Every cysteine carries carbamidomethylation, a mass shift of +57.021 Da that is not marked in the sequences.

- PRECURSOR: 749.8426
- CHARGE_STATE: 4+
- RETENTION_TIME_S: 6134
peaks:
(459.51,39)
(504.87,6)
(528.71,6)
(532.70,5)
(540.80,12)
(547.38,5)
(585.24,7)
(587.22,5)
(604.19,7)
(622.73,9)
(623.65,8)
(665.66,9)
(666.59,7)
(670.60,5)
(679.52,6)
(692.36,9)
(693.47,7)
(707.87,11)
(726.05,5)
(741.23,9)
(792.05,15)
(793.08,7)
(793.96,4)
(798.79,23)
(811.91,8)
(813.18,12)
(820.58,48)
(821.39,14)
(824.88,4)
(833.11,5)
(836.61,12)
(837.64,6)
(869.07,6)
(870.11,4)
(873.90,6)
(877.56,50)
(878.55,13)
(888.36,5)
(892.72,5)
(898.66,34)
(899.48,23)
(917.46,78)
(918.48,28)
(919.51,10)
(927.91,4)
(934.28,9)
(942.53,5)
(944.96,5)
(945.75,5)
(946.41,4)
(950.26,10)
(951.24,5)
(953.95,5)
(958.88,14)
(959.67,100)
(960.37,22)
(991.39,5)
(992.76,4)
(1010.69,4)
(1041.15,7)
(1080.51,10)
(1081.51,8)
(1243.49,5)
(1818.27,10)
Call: CEGE[Methyl]NPADKDNIGPIEYYPQGGFHFK (toss-up) / CE[Methyl]GENPADKDNIGPIEYYPQGGFHFK (toss-up) / CEGENPAD[Methyl]KDNIGPIEYYPQGGFHFK (long shot)
Too few site-determining ions to place the modification firmly.
Measured neutral mass: 2995.341 Da
Marked peaks (first sequence): 692.36 y6, 917.46 y8, 459.51 y8 2+, 1080.51 y9, 540.80 y9 2+, 1243.49 y10, 792.05 y13 2+, 547.38 y14 3+, 585.24 y15 3+, 934.28 y16 2+, 991.39 y17 2+, 798.79 y21 3+, 836.61 y22 3+, 604.19 b5, 679.52 b12 2+, 707.87 b13 2+, 813.18 b15 2+, 877.56 b16 2+, 958.88 b17 2+, 587.22 b5-NH3, 622.73 b11 2+ or y10 2+, 820.58 y14 2+ or y7, 950.26 b17-H2O 2+ or b17-NH3 2+, 918.48 y8 isotope, 1081.51 y9 isotope

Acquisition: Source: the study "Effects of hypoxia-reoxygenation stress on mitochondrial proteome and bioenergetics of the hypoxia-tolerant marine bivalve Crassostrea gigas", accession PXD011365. Taxonomy: Magallana gigas. Sample conditions: material: gill mitochondria; extract: phosphoprotein-enriched mitochondrial proteins. Proteolytic enzyme: trypsin. MS/MS fragmentation: CID. Fragment tolerance: 0.5 m/z.